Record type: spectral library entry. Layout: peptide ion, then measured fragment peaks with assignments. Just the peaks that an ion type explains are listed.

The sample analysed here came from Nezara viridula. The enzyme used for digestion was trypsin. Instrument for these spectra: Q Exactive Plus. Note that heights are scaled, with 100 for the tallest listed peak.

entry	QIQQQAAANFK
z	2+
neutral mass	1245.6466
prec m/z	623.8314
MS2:
86.097 → 52 "immonium L/I"
101.071 → 69 "a1"
120.080 → 22 "immonium F"
129.102 → 73 "y1-H2O"
147.113 → 24 "y1"
214.155 → 94 "a2"
224.138 → 15 "b2-H2O"
225.123 → 13 "b2-NH3"
242.150 → 49 "b2"
257.123 → 22 "int. QQ"
353.178 → 27 "b3-NH3"
390.213 → 69 "y3-H2O"
408.222 → 20 "y3"
479.259 → 19 "y4"
550.297 → 50 "y5"
614.825 → 100 "precursor-H2O 2+"
621.332 → 62 "y6"
697.366 → 25 "b6"
749.389 → 17 "y7"
860.423 → 25 "y8-NH3"
877.458 → 43 "y8"
988.479 → 21 "y9-NH3"
1005.506 → 24 "y9"
//
Confidence in the match: very high

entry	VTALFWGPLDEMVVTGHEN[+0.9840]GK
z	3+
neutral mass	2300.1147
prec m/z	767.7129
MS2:
159.091 → 18 "immonium W"
173.092 → 8 "int. TA"
173.128 → 23 "a2"
183.113 → 54 "b2-H2O"
185.128 → 8 "int. AL"
201.123 → 23 "b2"
204.134 → 33 "y2"
254.149 → 100 "b3-H2O"
261.159 → 6 "int. LF"
268.165 → 11 "int. GPL"
272.160 → 29 "b3"
286.176 → 22 "int. TAL"
306.158 → 13 "int. FW-CO"
319.160 → 19 "y3"
326.169 → 13 "int. PLD"
332.196 → 11 "int. ALF"
334.153 → 16 "int. FW"
357.248 → 22 "a4"
383.192 → 11 "int. GPLD"
385.243 → 16 "b4"
433.243 → 12 "int. TALF"
448.202 → 14 "y4"
455.213 → 9 "int. PLDE"
514.301 → 6 "b5-H2O"
532.313 → 12 "b5"
585.261 → 8 "y5"
586.256 → 8 "int. PLDEM"
642.281 → 29 "y6"
718.392 → 6 "b6"
725.326 → 8 "y7-H2O"
743.330 → 53 "y7"
763.861 → 45 "y14 2+"
783.864 → 8 "y15-NH3 2+"
792.371 → 81 "y15 2+"
842.399 → 64 "y8"
876.903 → 16 "y16-NH3 2+"
885.407 → 53 "y16 2+"
941.467 → 35 "y9"
958.947 → 21 "y17 2+"
1015.491 → 7 "y18 2+"
1051.003 → 7 "y19 2+"
1072.511 → 25 "y10"
1201.541 → 21 "y11"
1316.578 → 27 "y12"
1429.659 → 7 "y13"
1526.710 → 15 "y14"
1583.744 → 21 "y15"
//
Confidence in the match: very high